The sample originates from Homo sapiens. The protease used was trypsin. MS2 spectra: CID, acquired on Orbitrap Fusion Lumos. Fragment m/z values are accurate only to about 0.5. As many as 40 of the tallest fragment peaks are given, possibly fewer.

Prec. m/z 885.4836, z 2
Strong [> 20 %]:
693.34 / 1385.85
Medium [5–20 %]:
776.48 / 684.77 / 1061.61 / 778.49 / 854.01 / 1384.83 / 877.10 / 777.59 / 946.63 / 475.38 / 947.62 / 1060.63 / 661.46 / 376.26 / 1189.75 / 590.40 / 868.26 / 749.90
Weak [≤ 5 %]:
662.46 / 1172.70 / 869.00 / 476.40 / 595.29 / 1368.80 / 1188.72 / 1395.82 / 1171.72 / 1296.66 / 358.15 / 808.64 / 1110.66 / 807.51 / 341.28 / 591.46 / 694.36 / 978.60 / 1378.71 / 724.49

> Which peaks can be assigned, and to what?
693.34: y11(2+) or b7-NH3
776.48: y5
1384.83: y11
946.63: y7
475.38: y2
1060.63: y8
661.46: y4
376.26: y1
590.40: y3
1188.72: y9
1171.72: y9-NH3
358.15: a4
807.51: b8-NH3
591.46: y3 iso1

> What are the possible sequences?
TNGLPVQNGIDADVK(tmt), probability 99%

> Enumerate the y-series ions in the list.
y1, y2, y3, y4, y5, y7, y8, y9 and y11.